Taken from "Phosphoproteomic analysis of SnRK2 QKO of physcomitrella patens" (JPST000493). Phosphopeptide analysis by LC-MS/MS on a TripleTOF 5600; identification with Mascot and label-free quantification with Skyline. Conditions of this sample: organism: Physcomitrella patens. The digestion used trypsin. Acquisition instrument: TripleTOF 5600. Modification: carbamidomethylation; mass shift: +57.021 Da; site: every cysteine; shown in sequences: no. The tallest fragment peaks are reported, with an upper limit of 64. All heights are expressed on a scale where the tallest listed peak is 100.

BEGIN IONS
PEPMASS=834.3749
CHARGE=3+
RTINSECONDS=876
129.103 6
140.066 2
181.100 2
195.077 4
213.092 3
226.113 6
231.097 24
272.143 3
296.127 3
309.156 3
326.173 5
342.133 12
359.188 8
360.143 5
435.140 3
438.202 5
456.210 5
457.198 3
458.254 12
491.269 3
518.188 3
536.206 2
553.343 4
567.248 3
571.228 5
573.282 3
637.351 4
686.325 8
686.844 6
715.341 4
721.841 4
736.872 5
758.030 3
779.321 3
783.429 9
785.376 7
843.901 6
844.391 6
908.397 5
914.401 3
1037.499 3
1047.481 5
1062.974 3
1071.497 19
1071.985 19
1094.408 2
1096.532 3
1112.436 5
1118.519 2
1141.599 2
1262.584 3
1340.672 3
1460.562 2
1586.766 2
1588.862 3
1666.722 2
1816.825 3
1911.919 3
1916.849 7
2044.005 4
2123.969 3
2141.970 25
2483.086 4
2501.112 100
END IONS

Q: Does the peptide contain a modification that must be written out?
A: Yes, modified as follows: phosphorylation on S15.

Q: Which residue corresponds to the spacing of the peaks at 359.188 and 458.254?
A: Here the gap is 99.066, a match for valine (V) with its residue mass of 99.068.

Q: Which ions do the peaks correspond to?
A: 359.188 -> y_3, 458.254 -> y_4, 573.282 -> y_5, 783.429 -> y_7, 1047.481 -> y_9, 1118.519 -> y_10, 686.325 -> y_12^2, 721.841 -> y_13^2, 843.901 -> y_15^2, 908.397 -> y_16^2, 1916.849 -> y_17, 2141.970 -> y_19, 1071.497 -> y_19^2, 231.097 -> b_2, 360.143 -> b_3, 457.198 -> b_4, 1071.985 -> b_19^2, 637.351 -> y_12-H3PO4^2, 2044.005 -> y_19-H3PO4, 2123.969 -> y_19-H2O, 342.133 -> b_3-H2O, 567.248 -> b_5-H2O, 1112.436 -> b_10-H2O, 1062.974 -> b_19-H2O^2, 2501.112 -> p, 326.173 -> int. PID, 456.210 -> int. TEPQ

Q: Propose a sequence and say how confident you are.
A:
1. ETEPQTEDEAPRAPS(+79.97)PIDVKPD	0.99

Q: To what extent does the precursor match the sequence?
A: We calculate m/z 834.3742, so the error is +0.9 ppm.